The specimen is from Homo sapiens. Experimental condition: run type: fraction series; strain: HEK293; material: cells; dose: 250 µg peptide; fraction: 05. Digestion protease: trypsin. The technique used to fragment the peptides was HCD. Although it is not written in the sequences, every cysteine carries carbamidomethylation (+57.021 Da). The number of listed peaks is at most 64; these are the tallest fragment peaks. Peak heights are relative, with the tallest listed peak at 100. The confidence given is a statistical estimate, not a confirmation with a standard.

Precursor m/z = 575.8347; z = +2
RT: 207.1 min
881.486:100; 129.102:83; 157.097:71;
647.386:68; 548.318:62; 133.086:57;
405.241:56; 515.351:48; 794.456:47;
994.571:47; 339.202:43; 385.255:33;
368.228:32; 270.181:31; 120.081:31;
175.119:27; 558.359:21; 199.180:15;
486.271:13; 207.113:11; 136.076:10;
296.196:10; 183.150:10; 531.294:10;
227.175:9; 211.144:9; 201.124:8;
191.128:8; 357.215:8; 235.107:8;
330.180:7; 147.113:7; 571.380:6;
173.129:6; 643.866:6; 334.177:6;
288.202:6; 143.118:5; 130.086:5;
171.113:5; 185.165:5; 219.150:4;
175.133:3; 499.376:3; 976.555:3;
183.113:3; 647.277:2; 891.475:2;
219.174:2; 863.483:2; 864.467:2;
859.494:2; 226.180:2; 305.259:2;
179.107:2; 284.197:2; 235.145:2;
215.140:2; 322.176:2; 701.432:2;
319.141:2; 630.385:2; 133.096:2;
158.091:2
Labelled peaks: 120.081 [immonium F], 129.102 [a1], 136.076 [immonium Y], 157.097 [b1], 158.091 [y1-NH3], 173.129 [internal-LS-CO], 175.119 [y1], 183.113 [internal-LS-H2O], 183.150 [internal-PI-CO], 201.124 [internal-LS], 207.113 [internal-SF-CO], 211.144 [internal-PI], 235.107 [internal-SF], 270.181 [b2], 288.202 [y2], 334.177 [internal-SFV], 339.202 [b3-H2O], 357.215 [b3], 368.228 [y3-NH3], 385.255 [y3], 486.271 [b4-H2O], 531.294 [y4-NH3], 548.318 [y4], 647.386 [y5], 794.456 [y6], 864.467 [y7-NH3], 881.486 [y7], 976.555 [b8], 994.571 [y8]
Ranking:
1) [Carbamyl]-ILSFVYPIR (0.99)
PTMs: carbamylation on the N-terminus
Precursor mass error: +0.2 ppm
Share of listed intensity explained: 71%
From protein: Long-chain fatty acid transport protein 4 (SLC27A4, Q6P1M0)
Position in protein: 409-417
Protein's organism: Homo sapiens
Stretches of unproven order: none